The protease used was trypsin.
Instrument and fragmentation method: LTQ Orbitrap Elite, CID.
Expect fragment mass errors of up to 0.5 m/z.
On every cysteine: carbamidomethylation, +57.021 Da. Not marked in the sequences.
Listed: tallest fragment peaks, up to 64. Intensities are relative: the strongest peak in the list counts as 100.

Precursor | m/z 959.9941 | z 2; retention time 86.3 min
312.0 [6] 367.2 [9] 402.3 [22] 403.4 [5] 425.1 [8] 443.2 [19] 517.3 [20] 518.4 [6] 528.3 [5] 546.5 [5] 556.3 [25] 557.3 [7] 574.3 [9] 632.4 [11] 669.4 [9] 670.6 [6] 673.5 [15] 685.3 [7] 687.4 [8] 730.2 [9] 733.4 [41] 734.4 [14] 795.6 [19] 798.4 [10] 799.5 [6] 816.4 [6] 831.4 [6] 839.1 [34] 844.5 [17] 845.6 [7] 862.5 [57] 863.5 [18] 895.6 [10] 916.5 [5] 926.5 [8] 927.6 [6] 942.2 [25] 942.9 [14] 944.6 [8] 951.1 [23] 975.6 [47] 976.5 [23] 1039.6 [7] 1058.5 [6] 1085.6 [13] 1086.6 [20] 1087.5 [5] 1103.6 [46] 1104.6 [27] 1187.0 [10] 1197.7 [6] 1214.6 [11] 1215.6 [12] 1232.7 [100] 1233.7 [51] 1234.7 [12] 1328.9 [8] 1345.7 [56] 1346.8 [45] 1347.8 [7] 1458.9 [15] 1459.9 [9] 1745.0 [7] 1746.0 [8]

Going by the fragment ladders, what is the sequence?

The 2+ precursor ion, m/z 959.9941, has neutral mass 1917.974 Da.

The y series goes from the C-terminus, and its starting value is water plus a proton (19.018):
y? 402.3: +383.3 = residues left unassigned
y? 517.3: +115.0 = D
y? 632.4: +115.1 = D
y? 733.4: +101.0 = T
y? 862.5: +129.1 = E
y? 975.6: +113.1 = L/I
y? 1103.6: +128.0 = K/Q
y? 1232.7: +129.1 = E
y? 1345.7: +113.0 = L/I
y? 1458.9: +113.2 = L/I
Taking the last y ion from MH+ leaves 460.1 = residues left unassigned

b-ion series, N-terminus onward, starting at 1.007 (a proton):
b? 574.3: +573.3 = residues left unassigned
b? 687.4: +113.1 = L/I
b? 816.4: +129.0 = E
b? 944.6: +128.2 = K/Q
b? 1745.0: +800.4 = residues left unassigned
Remainder from the last b ion to MH+ minus water: 156.0 = R

Joining the ladders at b 1745.0 and y 402.3: 227.3 = possibly A + R, or K/Q + V, or L/I + N

Partial sequence: (460.1 Da)LLE(K/Q)LETDD(227.3 Da)R. L stands for leucine or isoleucine, which have the same mass.

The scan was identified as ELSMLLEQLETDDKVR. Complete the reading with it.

ELSM weighs 460.199, for the gap of 460.1.
KV weighs 227.163, for the gap of 227.3.
Peptide mass: 1917.972 Da (calculated).

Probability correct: 99%
Peak identities: 402.3 is y3 | 517.3 is y4 | 632.4 is y5 | 733.4 is y6 | 862.5 is y7 | 975.6 is y8 | 1103.6 is y9 | 1232.7 is y10 | 1345.7 is y11 | 673.5 is y11^2 | 1458.9 is y12 | 730.2 is y12^2 | 795.6 is y13^2 | 839.1 is y14^2 | 895.6 is y15^2 | 574.3 is b5 | 687.4 is b6 | 816.4 is b7 | 944.6 is b8 | 1745.0 is b15 | 844.5 is y7-H2O | 1085.6 is y9-H2O | 1086.6 is y9-NH3 | 1214.6 is y10-H2O | 1215.6 is y10-NH3 | 443.2 is b4-H2O | 556.3 is b5-H2O | 669.4 is b6-H2O | 798.4 is b7-H2O | 926.5 is b8-H2O | 1039.6 is b9-H2O | 916.5 is a8 | 951.1 is precursor-H2O^2 | 403.4 is y3+i | 518.4 is y4+i | 734.4 is y6+i | 799.5 is b7-H2O+i | 845.6 is y7-H2O+i | 863.5 is y7+i | 976.5 is y8+i | 1087.5 is y9-NH3+i | 1104.6 is y9+i | 1233.7 is y10+i | 1346.8 is y11+i | 1459.9 is y12+i | 1746.0 is b15+i